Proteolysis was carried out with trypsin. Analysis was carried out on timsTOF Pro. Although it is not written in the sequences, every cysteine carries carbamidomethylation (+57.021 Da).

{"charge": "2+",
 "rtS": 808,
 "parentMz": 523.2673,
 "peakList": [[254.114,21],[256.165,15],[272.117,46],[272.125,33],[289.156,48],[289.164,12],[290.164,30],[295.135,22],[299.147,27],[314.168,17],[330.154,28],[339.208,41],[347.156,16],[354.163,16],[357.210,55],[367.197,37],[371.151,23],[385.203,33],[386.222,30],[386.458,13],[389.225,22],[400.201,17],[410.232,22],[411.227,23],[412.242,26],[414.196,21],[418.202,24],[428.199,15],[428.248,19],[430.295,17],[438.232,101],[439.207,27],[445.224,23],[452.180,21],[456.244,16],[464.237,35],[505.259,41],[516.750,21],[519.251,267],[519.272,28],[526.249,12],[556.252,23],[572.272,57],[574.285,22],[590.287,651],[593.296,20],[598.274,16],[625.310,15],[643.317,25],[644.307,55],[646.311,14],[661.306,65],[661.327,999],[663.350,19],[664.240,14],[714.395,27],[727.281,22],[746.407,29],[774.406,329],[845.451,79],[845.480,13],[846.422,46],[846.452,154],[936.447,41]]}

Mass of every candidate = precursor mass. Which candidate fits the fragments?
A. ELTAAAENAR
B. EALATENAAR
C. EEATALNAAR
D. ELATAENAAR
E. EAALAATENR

E fits best. Matched b and y ions stand at 0 for A, 4 for B, 0 for C, 1 for D and 10 for E.

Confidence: confident
Explained peaks:
254.11 → b3-H2O
256.17 → internal AAL
272.13 → b3
289.16 → y2
357.21 → a4
367.20 → b4-H2O
385.20 → b4
400.20 → y3-H2O
418.20 → y3
428.25 → a5
438.23 → b5-H2O
456.24 → b5
519.25 → y4
572.27 → y5-H2O
590.29 → y5
643.32 → y6-H2O
644.31 → y6-NH3
661.33 → y6
774.41 → y7
845.45 → y8